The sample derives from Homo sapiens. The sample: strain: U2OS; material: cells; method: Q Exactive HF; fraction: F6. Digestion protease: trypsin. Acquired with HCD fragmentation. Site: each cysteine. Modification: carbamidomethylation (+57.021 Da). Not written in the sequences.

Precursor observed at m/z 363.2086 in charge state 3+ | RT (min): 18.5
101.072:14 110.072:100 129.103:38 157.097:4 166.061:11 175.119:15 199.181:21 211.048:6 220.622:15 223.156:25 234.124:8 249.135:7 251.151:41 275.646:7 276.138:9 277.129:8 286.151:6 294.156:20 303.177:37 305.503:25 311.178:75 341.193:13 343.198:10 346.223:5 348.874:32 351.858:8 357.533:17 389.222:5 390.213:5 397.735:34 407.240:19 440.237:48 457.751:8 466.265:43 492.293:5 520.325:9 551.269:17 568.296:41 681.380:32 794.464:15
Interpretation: [+43.0058]-LHLIQHQR (high, 95%); alternatively [+43.0058]-IHLIQHQR (very low, 5%)
Mods: carbamylation on the N-terminus; Theoretical neutral mass: 1086.6047 Da; Explained intensity: 82%; Bond coverage: 7 of 7; Observed mass: 1086.604 Da
Annotation, assuming the first:
* 101.07 = Q immonium
* 110.07 = H immonium
* 129.10 = a1
* 157.10 = b1
* 175.12 = y1
* 220.62 = y3++
* 223.16 = int(HL-CO)
* 251.15 = int(HL)
* 276.14 = y4-NH3++
* 286.15 = y2-NH3
* 294.16 = b2
* 303.18 = y2
* 311.18 = y7+++
* 341.19 = y5++
* 357.53 = precursor-NH3+++
* 389.22 = y6-NH3++
* 397.74 = y6++
* 407.24 = b3
* 440.24 = y3
* 457.75 = y7-NH3++
* 466.27 = y7++
* 492.29 = int(HLIQ)
* 520.33 = b4
* 551.27 = y4-NH3
* 568.30 = y4
* 681.38 = y5
* 794.46 = y6